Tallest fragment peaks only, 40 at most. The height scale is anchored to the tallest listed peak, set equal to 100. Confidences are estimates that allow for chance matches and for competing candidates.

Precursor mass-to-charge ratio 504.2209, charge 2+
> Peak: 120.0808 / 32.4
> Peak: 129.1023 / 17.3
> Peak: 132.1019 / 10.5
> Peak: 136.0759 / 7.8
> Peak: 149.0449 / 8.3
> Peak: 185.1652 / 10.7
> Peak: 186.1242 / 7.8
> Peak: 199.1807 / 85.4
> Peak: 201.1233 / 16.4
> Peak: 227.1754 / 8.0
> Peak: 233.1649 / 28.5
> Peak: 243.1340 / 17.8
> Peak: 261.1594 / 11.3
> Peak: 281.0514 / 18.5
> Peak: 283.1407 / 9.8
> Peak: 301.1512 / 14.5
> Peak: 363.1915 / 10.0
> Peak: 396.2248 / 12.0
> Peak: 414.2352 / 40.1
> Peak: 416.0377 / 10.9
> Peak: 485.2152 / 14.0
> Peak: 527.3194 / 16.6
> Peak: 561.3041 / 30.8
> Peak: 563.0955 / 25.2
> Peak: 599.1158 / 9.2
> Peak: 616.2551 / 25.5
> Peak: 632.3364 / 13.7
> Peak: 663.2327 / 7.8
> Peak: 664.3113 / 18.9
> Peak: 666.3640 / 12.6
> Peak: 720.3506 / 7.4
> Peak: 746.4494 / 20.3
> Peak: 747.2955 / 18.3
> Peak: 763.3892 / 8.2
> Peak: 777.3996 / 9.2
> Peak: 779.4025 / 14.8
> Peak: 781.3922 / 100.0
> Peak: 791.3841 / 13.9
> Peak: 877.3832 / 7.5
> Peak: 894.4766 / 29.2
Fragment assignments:
y1+	132.10
b4+	485.22
b5+	616.26
b6+	747.30
y2-H2O+	243.13
imm F	120.08
Putative IDs:
* HEAFMMEL, probability 0.98
Modified residues: none
Calculated monoisotopic mass: 1006.4252 Da
Precursor mass error: +2.0 ppm
Intensity explained: 15%
Backbone bonds with an ion: 4 of 7
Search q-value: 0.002
Protein match: Utrophin (UTRN, P46939)
Residues: 352-359
Organism: Homo sapiens
Residues the ladder does not order: H1-F4

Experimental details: The sample was prepared from Homo sapiens. The sample: material: primary tumor tissue (colon); clinical group: colorectal adenocarcinoma; extract: HLA class I peptides (W6/32 immunoprecipitation). These are peptides measured without any protease digest. Instrument used: Orbitrap Ascend.